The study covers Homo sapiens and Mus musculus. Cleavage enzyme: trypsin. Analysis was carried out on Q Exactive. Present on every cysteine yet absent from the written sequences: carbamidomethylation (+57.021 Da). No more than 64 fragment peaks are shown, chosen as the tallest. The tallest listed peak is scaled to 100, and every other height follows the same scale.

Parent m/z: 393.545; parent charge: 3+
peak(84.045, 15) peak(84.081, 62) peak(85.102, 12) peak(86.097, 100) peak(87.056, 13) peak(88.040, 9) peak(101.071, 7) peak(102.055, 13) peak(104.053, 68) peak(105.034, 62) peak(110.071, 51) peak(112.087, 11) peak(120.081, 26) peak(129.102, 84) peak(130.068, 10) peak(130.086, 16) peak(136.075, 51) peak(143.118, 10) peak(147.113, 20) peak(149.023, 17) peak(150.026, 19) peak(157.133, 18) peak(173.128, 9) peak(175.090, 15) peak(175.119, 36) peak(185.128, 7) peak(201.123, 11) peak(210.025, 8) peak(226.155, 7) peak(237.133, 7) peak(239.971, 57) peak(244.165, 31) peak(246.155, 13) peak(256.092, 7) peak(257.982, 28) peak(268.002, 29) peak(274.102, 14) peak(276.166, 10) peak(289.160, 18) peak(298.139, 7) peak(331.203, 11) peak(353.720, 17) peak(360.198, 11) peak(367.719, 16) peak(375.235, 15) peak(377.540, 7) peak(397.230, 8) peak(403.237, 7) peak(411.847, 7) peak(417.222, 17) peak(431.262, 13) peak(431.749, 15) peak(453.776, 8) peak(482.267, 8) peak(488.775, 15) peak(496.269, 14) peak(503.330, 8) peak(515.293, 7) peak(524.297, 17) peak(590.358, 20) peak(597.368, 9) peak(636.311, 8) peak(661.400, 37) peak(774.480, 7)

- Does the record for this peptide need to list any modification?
  No, none.

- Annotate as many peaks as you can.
  175.119 [y1 +R], 276.166 [y2 +T], 375.235 [y3 +V], 503.330 [y4 +K], 590.358 [y5 +S], 661.400 [y6 +A], 331.203 [y6^2], 774.480 [y7 +L], 431.262 [y8^2 +S], 488.775 [y9^2 +D], 524.297 [y10^2 +A], 515.293 [y10-18^2], 175.090 [a2], 256.092 [internal-ADS-18], 274.102 [internal-ADS], 84.081 [imm(K-17)], 86.097 [imm(L/I)], 88.040 [imm(D)], 104.053 [imm(M)], 112.087 [imm(R-17)]

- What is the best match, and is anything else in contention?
  MADSLASKVTR - confident, 99%

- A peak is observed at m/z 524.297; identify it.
  The ion at m/z 524.297 is y10^2, corresponding to the last 10 residues (ADSLASKVTR), charge 2+.